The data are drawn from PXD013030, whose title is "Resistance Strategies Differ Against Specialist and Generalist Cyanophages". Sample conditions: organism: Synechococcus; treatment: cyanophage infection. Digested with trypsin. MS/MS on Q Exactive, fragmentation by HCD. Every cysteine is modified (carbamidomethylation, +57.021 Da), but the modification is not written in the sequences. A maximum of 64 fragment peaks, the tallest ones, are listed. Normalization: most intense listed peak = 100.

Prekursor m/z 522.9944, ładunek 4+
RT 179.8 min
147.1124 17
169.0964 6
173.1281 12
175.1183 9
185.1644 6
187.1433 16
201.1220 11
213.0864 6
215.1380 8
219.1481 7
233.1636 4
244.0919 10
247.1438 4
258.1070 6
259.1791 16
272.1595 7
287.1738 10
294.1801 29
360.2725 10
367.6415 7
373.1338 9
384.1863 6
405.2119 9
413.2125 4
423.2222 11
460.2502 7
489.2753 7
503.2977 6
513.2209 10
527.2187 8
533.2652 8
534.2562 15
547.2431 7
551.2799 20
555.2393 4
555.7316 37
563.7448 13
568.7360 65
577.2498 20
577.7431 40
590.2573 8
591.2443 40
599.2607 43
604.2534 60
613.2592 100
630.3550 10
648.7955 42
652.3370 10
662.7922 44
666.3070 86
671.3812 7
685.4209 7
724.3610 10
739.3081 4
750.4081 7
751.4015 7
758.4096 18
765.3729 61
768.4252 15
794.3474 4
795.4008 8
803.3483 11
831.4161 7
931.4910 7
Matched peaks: y1 = 147.1124, y2 = 294.1801, y3 = 423.2222, y4 = 551.2799, y5 = 666.3070, y6 = 765.3729, b4 = 413.2125, y3-H2O = 405.2119, y4-H2O = 533.2652, y4-NH3 = 534.2562, y14-H2O++ = 794.3474, internal TAV = 272.1595, internal DQE = 373.1338
Top candidate: VGQQAPDFTATAVVDQEFK with a potassium ion in place of a proton (+37.956 Da); the site is not settled, about even
Observed mass: 2087.948 Da